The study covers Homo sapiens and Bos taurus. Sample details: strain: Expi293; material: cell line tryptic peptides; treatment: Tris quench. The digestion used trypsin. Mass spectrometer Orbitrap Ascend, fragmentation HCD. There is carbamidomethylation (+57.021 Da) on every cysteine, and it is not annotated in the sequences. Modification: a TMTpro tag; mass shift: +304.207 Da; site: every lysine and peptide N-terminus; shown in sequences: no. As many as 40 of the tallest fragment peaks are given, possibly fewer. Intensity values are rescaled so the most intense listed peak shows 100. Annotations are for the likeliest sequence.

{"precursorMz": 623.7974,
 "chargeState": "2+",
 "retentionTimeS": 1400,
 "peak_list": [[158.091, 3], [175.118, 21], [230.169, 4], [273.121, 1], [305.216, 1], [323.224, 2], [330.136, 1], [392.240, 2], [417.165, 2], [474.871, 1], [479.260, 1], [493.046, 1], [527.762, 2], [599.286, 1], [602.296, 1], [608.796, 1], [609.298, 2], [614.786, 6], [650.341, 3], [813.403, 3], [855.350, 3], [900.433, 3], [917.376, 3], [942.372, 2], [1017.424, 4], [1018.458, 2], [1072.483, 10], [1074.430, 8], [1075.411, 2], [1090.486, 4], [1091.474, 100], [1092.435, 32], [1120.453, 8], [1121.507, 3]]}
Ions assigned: y_1 +R = 175.118, y_9 = 855.350, b_1 +S = 392.240, b_5 = 650.341, b_6 +Y = 813.403, b_7 +S = 900.433, b_9 +GD = 1072.483, y_1-NH3 = 158.091, y_2-NH3 = 273.121, y_3-NH3 = 330.136, y_4-NH3 = 417.165, p-H2O 2+ = 614.786
Matches:
* SSGGGYSGDR: 0.99
Formula: C44[13C]7H80N14[15N]2O20
Theoretical neutral mass: 1245.5910 Da
Mass error: -8.6 ppm
Share of listed intensity explained: 24%
Cleavages seen: 5 of 9
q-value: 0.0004
Source protein: TATA-binding protein-associated factor 2N (TAF15, Q92804)
Protein's organism: Homo sapiens
Precursor neutral mass: 1245.580 Da
Order not shown by the fragments: S2-G5, G8-D9